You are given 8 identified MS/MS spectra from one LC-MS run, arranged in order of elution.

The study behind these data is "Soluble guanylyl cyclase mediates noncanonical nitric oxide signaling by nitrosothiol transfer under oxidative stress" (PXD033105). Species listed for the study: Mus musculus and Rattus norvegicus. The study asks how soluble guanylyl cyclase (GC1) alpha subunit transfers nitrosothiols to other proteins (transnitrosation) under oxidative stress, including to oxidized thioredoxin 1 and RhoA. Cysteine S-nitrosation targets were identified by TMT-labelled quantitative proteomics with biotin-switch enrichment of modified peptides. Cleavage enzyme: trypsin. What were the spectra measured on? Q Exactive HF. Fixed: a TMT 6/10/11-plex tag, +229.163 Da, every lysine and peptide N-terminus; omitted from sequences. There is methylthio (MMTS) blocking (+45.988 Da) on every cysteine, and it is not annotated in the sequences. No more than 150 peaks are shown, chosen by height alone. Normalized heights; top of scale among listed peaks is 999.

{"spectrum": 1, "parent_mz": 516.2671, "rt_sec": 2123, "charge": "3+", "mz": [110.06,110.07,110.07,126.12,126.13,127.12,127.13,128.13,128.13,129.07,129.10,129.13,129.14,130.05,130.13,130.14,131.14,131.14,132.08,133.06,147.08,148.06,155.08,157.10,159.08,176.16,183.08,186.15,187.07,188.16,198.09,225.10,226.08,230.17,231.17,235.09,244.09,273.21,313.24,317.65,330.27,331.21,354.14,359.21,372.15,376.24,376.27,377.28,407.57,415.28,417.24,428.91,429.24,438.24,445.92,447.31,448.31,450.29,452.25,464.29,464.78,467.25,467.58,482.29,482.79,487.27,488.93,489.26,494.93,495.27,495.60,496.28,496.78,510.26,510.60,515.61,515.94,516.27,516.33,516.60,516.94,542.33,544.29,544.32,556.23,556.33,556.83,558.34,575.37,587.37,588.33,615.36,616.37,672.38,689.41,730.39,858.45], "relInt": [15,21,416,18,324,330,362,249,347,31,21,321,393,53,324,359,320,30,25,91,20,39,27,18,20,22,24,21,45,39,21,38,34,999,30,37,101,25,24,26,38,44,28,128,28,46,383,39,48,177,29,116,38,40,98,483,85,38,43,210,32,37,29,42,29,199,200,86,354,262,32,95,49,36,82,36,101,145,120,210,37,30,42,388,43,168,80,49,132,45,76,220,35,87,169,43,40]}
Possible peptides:
1. EQM(ox)KPSHSE (99%)
Calculated mass: 1545.7863 Da; Precursor error: -4.4 ppm; Backbone bonds with an ion: 6 of 8; Precursor neutral mass: 1545.779 Da
Peak labels: 148.06 [y1], 235.09 [y2], 372.15 [y3], 556.23 [y5], 359.21 [b1], 487.27 [b2], 496.28 [b4^2], 588.33 [b6^2], 130.05 [y1-H2O], 354.14 [y3-H2O], 331.21 [a1], 494.93 [p-CH4SO^3], 510.26 [p-H2O^3], 516.27 [p^3], 110.07 [imm(H)], 230.17 [cleaved tag], 126.12 [tag reporter], 126.13 [tag reporter], 127.12 [tag reporter], 127.13 [tag reporter], 128.13 [tag reporter], 128.13 [tag reporter], 129.13 [tag reporter], 129.14 [tag reporter], 130.13 [tag reporter], 130.14 [tag reporter], 131.14 [tag reporter], 131.14 [tag reporter], 231.17 [cleaved tag isotope], 495.27 [p-CH4SO^3 isotope], 495.60 [p-CH4SO^3 2nd isotope], 496.78 [b4^2 isotope], 516.60 [p^3 isotope]

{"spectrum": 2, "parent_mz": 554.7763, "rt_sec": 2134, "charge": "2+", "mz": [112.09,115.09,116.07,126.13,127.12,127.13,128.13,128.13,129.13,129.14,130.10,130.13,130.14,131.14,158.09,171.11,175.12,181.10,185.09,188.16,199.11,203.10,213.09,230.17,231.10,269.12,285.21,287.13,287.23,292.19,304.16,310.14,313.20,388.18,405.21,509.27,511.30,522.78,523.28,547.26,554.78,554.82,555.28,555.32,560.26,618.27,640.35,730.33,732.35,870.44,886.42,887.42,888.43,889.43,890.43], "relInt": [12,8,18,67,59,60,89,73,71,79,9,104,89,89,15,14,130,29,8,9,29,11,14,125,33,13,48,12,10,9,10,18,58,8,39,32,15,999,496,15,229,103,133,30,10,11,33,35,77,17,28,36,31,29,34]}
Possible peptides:
1. M(ox)PTETER (90%)
Calculated mass: 1107.5433 Da; Precursor error: -4.7 ppm; Backbone bonds with an ion: 4 of 6; Precursor neutral mass: 1107.538 Da
Peak labels: 175.12 [y1], 304.16 [y2], 405.21 [y3], 732.35 [y6], 158.09 [y1-NH3], 287.13 [y2-NH3], 388.18 [y3-NH3], 618.27 [y5-NH3], 511.30 [b3-CH4SO], 640.35 [b4-CH4SO], 870.44 [b6-CH4SO], 522.78 [p-CH4SO^2], 554.78 [p^2], 112.09 [imm(R-NH3)], 230.17 [cleaved tag], 126.13 [tag reporter], 127.12 [tag reporter], 127.13 [tag reporter], 128.13 [tag reporter], 128.13 [tag reporter], 129.13 [tag reporter], 129.14 [tag reporter], 130.13 [tag reporter], 130.14 [tag reporter], 131.14 [tag reporter], 523.28 [p-CH4SO^2 isotope], 555.28 [p^2 isotope]

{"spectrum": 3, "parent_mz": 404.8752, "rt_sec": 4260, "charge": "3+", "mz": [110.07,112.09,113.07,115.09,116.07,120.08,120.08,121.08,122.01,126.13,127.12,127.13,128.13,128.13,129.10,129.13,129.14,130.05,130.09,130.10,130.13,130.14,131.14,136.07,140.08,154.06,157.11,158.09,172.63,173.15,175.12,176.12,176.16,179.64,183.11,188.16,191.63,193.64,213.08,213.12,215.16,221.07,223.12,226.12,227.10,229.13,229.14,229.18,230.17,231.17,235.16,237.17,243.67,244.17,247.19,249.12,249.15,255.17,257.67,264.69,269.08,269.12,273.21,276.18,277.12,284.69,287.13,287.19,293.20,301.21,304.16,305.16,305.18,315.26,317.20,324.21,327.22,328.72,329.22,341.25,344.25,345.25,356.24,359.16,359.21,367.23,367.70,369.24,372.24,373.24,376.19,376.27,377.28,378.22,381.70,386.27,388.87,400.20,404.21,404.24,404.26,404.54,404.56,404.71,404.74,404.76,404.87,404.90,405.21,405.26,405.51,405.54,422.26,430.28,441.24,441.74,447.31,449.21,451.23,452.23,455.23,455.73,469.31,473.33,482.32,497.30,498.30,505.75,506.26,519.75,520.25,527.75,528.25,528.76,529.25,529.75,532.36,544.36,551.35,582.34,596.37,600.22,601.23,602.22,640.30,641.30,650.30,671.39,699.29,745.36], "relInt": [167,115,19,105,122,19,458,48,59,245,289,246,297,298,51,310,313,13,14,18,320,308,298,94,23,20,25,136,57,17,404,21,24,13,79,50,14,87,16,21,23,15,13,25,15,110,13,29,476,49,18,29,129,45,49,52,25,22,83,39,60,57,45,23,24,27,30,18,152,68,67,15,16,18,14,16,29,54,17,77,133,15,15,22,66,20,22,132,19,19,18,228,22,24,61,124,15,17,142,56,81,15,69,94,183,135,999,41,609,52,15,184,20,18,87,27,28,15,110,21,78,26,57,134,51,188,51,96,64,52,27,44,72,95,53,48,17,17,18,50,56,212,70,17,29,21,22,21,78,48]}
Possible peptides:
1. RQVCFER (99%)
Calculated mass: 1211.6106 Da; Precursor error: -5.6 ppm; Backbone bonds with an ion: 6 of 6; Precursor neutral mass: 1211.604 Da
Peak labels: 175.12 [y1], 304.16 [y2], 451.23 [y3], 226.12 [y3^2], 600.22 [y4], 699.29 [y5], 386.27 [b1], 193.64 [b1^2], 257.67 [b2^2], 381.70 [b4^2], 455.23 [b5^2], 519.75 [b6^2], 157.11 [y1-H2O], 158.09 [y1-NH3], 287.13 [y2-NH3], 497.30 [b2-NH3], 249.15 [b2-NH3^2], 596.37 [b3-NH3], 745.36 [b4-NH3], 404.87 [p^3], 112.09 [imm(R-NH3)], 120.08 [imm(F)], 230.17 [cleaved tag], 126.13 [tag reporter], 127.12 [tag reporter], 127.13 [tag reporter], 128.13 [tag reporter], 128.13 [tag reporter], 129.13 [tag reporter], 129.14 [tag reporter], 130.13 [tag reporter], 130.14 [tag reporter], 131.14 [tag reporter], 121.08 [imm(F) isotope], 176.12 [y1 isotope], 231.17 [cleaved tag isotope], 305.16 [y2 isotope], 405.21 [p^3 isotope], 405.54 [p^3 2nd isotope], 452.23 [y3 isotope], 455.73 [b5^2 isotope], 498.30 [b2-NH3 isotope], 520.25 [b6^2 isotope], 601.23 [y4 isotope]

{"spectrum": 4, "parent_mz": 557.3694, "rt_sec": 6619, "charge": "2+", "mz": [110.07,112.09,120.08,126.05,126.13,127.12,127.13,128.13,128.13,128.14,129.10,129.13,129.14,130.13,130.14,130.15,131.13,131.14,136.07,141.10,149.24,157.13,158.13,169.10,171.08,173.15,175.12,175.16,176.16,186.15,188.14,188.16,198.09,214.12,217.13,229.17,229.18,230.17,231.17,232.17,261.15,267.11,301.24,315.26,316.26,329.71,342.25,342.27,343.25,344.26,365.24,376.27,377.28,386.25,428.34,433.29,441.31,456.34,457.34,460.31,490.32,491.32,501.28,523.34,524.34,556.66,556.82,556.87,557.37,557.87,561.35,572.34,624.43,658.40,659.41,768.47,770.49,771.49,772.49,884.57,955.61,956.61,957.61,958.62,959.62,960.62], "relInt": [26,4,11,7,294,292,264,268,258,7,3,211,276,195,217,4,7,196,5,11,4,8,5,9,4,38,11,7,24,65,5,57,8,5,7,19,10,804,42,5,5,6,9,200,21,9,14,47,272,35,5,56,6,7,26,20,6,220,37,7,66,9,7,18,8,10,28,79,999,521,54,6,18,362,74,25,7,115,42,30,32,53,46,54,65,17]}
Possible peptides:
1. ILPAGGK (99%)
Calculated mass: 1112.7323 Da; Precursor error: -7.2 ppm; Backbone bonds with an ion: 6 of 6; Precursor neutral mass: 1112.724 Da
Peak labels: 376.27 [y1], 433.29 [y2], 490.32 [y3], 561.35 [y4], 658.40 [y5], 329.71 [y5^2], 771.49 [y6], 386.25 [y6^2], 343.25 [b1], 456.34 [b2], 624.43 [b4], 315.26 [a1], 428.34 [a2], 557.37 [p^2], 141.10 [internal PA-CO], 169.10 [internal PA], 230.17 [cleaved tag], 126.13 [tag reporter], 127.12 [tag reporter], 127.13 [tag reporter], 128.13 [tag reporter], 128.13 [tag reporter], 128.14 [tag reporter], 129.13 [tag reporter], 129.14 [tag reporter], 130.13 [tag reporter], 130.14 [tag reporter], 130.15 [tag reporter], 131.13 [tag reporter], 131.14 [tag reporter], 231.17 [cleaved tag isotope], 232.17 [cleaved tag 2nd isotope], 316.26 [a1 isotope], 344.26 [b1 isotope], 377.28 [y1 isotope], 457.34 [b2 isotope], 491.32 [y3 isotope], 557.87 [p^2 isotope], 659.41 [y5 isotope], 772.49 [y6 isotope]

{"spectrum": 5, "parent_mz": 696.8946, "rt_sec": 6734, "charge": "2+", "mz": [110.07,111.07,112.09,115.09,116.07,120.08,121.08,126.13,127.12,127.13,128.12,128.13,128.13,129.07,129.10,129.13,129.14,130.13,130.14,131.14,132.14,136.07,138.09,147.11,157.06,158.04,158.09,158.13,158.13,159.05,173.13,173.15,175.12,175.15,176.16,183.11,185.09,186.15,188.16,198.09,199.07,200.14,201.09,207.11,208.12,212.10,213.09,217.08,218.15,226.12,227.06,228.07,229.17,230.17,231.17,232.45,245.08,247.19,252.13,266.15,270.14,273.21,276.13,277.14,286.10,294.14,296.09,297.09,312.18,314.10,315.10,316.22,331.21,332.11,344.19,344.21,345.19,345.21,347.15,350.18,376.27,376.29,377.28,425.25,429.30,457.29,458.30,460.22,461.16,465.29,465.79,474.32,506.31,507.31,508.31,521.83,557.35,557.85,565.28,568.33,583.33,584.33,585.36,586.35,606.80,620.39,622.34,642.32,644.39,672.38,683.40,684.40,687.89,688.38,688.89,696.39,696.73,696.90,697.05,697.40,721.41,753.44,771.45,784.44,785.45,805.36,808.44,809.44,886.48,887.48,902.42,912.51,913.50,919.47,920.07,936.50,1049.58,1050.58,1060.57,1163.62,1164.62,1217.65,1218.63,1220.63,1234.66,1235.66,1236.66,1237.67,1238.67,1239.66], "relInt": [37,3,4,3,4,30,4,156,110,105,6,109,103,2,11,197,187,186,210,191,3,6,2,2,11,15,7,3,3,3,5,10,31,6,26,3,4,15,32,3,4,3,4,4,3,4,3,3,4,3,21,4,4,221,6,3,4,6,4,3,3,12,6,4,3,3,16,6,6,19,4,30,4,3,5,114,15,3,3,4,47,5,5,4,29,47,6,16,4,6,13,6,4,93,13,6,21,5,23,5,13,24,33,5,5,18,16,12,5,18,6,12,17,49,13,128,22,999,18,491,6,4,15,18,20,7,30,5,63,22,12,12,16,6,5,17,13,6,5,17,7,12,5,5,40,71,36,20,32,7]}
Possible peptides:
1. NLQSVDMK (99%)
Calculated mass: 1391.7848 Da; Precursor error: -7.3 ppm; Backbone bonds with an ion: 7 of 7; Precursor neutral mass: 1391.775 Da
Peak labels: 376.27 [y1], 507.31 [y2], 622.34 [y3], 721.41 [y4], 808.44 [y5], 936.50 [y6], 1049.58 [y7], 344.21 [b1], 457.29 [b2], 585.36 [b3], 672.38 [b4], 771.45 [b5], 886.48 [b6], 919.47 [y6-NH3], 568.33 [b3-NH3], 753.44 [b5-H2O], 316.22 [a1], 429.30 [a2], 557.35 [a3], 644.39 [a4], 687.89 [p-H2O^2], 688.38 [p-NH3^2], 696.90 [p^2], 230.17 [cleaved tag], 126.13 [tag reporter], 127.12 [tag reporter], 127.13 [tag reporter], 128.12 [tag reporter], 128.13 [tag reporter], 128.13 [tag reporter], 129.13 [tag reporter], 129.14 [tag reporter], 130.13 [tag reporter], 130.14 [tag reporter], 131.14 [tag reporter], 132.14 [tag reporter isotope], 231.17 [cleaved tag isotope], 345.21 [b1 isotope], 377.28 [y1 isotope], 458.30 [b2 isotope], 508.31 [y2 isotope], 688.89 [p-NH3^2 isotope], 697.40 [p^2 isotope], 809.44 [y5 isotope], 887.48 [b6 isotope], 1050.58 [y7 isotope]

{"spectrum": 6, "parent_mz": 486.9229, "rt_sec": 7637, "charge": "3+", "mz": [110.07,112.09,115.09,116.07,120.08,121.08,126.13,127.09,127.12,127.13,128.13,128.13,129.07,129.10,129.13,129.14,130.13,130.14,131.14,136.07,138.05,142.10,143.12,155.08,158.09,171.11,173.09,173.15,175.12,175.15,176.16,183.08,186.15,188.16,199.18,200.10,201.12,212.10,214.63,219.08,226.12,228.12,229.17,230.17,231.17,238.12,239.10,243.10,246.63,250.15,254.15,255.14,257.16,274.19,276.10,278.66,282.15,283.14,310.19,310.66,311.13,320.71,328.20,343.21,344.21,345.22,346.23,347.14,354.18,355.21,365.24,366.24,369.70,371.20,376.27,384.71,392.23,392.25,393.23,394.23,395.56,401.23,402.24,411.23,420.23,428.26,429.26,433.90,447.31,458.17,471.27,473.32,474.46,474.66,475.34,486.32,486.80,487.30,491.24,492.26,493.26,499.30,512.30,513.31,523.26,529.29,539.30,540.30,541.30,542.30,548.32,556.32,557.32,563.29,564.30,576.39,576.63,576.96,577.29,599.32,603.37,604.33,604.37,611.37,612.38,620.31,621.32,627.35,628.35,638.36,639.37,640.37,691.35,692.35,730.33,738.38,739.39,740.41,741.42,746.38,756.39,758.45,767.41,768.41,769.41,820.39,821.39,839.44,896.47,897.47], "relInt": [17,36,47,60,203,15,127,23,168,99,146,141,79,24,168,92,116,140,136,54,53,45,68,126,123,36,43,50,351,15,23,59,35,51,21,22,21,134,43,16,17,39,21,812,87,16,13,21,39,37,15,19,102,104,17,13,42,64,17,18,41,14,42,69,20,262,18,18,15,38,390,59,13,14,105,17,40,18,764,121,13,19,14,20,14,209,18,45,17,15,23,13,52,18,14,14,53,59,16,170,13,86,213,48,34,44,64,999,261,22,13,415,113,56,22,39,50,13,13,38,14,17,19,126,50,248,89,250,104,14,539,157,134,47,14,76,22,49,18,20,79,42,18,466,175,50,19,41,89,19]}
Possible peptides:
1. YFVEAGAM(ox)AVR (99%)
Calculated mass: 1457.7540 Da; Precursor error: -4.9 ppm; Backbone bonds with an ion: 10 of 10; Precursor neutral mass: 1457.747 Da
Peak labels: 175.12 [y1], 274.19 [y2], 345.22 [y3], 492.26 [y4], 246.63 [y4^2], 563.29 [y5], 282.15 [y5^2], 620.31 [y6], 310.66 [y6^2], 691.35 [y7], 820.39 [y8], 393.23 [b1], 540.30 [b2], 639.37 [b3], 768.41 [b4], 839.44 [b5], 896.47 [b6], 158.09 [y1-NH3], 257.16 [y2-NH3], 328.20 [y3-NH3], 428.26 [y4-CH4SO], 214.63 [y4-CH4SO^2], 238.12 [y4-NH3^2], 499.30 [y5-CH4SO], 250.15 [y5-CH4SO^2], 556.32 [y6-CH4SO], 278.66 [y6-CH4SO^2], 627.35 [y7-CH4SO], 756.39 [y8-CH4SO], 365.24 [a1], 512.30 [a2], 611.37 [a3], 740.41 [a4], 129.07 [internal AG], 143.12 [internal AV-CO], 171.11 [internal AV], 200.10 [internal AGA], 219.08 [internal AM(ox)], 276.10 [internal GAM(ox)], 347.14 [internal AGAM(ox)], 112.09 [imm(R-NH3)], 120.08 [imm(F)], 136.07 [imm(Y)], 230.17 [cleaved tag], 126.13 [tag reporter], 127.12 [tag reporter], 127.13 [tag reporter], 128.13 [tag reporter], 128.13 [tag reporter], 129.13 [tag reporter], 129.14 [tag reporter], 130.13 [tag reporter], 130.14 [tag reporter], 131.14 [tag reporter], 121.08 [imm(F) isotope], 231.17 [cleaved tag isotope], 346.23 [y3 isotope], 366.24 [a1 isotope], 394.23 [b1 isotope], 429.26 [y4-CH4SO isotope], 493.26 [y4 isotope], 513.31 [a2 isotope], 541.30 [b2 isotope], 542.30 [b2 2nd isotope], 557.32 [y6-CH4SO isotope], 564.30 [y5 isotope], 612.38 [a3 isotope], 621.32 [y6 isotope], 628.35 [y7-CH4SO isotope], 640.37 [b3 isotope], 692.35 [y7 isotope], 741.42 [a4 isotope], 769.41 [b4 isotope], 821.39 [y8 isotope], 897.47 [b6 isotope]

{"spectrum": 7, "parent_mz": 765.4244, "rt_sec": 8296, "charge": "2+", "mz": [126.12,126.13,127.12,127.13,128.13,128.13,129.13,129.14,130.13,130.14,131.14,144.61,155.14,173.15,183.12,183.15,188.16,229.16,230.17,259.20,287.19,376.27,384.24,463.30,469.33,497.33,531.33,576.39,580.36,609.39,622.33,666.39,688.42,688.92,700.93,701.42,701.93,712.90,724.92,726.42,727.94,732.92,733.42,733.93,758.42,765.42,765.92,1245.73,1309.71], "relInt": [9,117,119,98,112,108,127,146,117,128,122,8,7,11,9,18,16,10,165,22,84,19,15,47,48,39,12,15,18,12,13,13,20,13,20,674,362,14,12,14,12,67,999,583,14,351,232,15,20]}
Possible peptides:
1. GPLM(ox)M(ox)YISK (90%)
Calculated mass: 1528.8399 Da; Precursor error: -3.7 ppm; Backbone bonds with an ion: 6 of 8; Precursor neutral mass: 1528.834 Da
Peak labels: 376.27 [y1], 463.30 [y2], 576.39 [y3], 622.33 [y8^2], 287.19 [b1], 384.24 [b2], 497.33 [b3], 580.36 [b4-CH4SO], 259.20 [a1], 469.33 [a3], 733.42 [p-CH4SO^2], 765.42 [p^2], 230.17 [cleaved tag], 126.12 [tag reporter], 126.13 [tag reporter], 127.12 [tag reporter], 127.13 [tag reporter], 128.13 [tag reporter], 128.13 [tag reporter], 129.13 [tag reporter], 129.14 [tag reporter], 130.13 [tag reporter], 130.14 [tag reporter], 131.14 [tag reporter], 733.93 [p-CH4SO^2 isotope], 765.92 [p^2 isotope]

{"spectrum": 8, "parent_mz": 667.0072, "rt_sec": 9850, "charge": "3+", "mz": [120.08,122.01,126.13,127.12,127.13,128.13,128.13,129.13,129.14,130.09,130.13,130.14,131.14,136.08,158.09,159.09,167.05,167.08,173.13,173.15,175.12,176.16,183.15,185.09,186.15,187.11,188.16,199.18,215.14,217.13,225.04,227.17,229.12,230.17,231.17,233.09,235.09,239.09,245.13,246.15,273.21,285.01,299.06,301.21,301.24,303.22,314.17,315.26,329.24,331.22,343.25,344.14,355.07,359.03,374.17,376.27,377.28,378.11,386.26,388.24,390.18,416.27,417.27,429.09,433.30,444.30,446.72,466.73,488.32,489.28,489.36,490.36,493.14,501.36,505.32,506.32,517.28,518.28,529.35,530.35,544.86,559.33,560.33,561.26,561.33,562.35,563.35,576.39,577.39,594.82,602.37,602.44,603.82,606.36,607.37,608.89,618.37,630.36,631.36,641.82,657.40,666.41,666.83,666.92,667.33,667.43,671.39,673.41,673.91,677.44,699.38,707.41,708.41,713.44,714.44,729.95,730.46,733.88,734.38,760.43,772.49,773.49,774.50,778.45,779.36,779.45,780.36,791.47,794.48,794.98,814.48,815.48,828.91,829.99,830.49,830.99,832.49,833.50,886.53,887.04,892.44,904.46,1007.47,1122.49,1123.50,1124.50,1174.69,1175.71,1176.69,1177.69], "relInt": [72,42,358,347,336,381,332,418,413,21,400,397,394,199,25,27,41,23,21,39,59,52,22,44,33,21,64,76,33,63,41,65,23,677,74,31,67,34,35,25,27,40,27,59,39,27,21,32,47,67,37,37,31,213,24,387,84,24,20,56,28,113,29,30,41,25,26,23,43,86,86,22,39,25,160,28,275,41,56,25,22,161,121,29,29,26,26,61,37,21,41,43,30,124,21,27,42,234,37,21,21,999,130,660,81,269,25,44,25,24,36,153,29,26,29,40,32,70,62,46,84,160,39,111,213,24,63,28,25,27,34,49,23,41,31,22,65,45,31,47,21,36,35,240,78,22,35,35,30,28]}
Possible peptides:
1. ASEICLDDVATTEK (99%)
Calculated mass: 1998.0055 Da; Precursor error: -2.9 ppm; Backbone bonds with an ion: 13 of 13; Precursor neutral mass: 1998.000 Da
Peak labels: 376.27 [y1], 505.32 [y2], 606.36 [y3], 707.41 [y4], 778.45 [y5], 301.21 [b1], 388.24 [b2], 517.28 [b3], 630.36 [b4], 779.36 [b5], 892.44 [b6], 1007.47 [b7], 1122.49 [b8], 760.43 [y5-H2O], 273.21 [a1], 489.28 [a3], 602.37 [a4], 344.14 [internal LDD], 378.11 [internal CLD], 493.14 [internal CLDD], 230.17 [cleaved tag], 126.13 [tag reporter], 127.12 [tag reporter], 127.13 [tag reporter], 128.13 [tag reporter], 128.13 [tag reporter], 129.13 [tag reporter], 129.14 [tag reporter], 130.13 [tag reporter], 130.14 [tag reporter], 131.14 [tag reporter], 231.17 [cleaved tag isotope], 377.28 [y1 isotope], 506.32 [y2 isotope], 518.28 [b3 isotope], 607.37 [y3 isotope], 631.36 [b4 isotope], 708.41 [y4 isotope], 779.45 [y5 isotope], 780.36 [b5 isotope], 1123.50 [b8 isotope], 1124.50 [b8 2nd isotope]